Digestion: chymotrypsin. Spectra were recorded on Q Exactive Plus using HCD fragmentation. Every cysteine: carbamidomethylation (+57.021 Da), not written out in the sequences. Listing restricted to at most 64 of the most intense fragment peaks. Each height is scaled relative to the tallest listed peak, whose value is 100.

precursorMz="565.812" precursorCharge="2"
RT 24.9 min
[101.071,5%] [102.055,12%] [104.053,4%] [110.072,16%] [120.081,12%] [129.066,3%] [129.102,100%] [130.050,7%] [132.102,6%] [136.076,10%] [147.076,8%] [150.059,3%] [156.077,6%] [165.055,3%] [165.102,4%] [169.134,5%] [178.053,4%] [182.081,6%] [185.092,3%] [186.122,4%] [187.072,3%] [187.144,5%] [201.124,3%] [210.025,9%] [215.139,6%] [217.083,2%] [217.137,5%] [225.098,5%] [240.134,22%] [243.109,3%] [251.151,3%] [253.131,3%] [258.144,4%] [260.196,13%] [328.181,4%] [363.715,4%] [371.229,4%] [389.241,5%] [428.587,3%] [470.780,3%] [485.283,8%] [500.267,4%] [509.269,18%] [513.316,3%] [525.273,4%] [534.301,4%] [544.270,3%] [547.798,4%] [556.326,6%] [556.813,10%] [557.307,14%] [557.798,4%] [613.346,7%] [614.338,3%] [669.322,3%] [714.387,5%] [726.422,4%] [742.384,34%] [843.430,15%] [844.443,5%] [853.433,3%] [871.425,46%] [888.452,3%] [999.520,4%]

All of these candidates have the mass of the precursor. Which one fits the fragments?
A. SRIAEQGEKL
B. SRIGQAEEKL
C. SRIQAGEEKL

Choice C, SRIQAGEEKL. Ion types: b and y; matched: 8 for A, 8 for B and 10 for C.

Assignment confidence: 99%
Peak identities:
y1: 132.102
y2: 260.196
y3: 389.241
b4: 485.283
b5: 556.326
b6: 613.346
b7: 742.384
b8: 871.425
b9: 999.520
b9++: 500.267
y3-H2O: 371.229
a7: 714.387
a8: 843.430
imm Q: 101.071
imm E: 102.055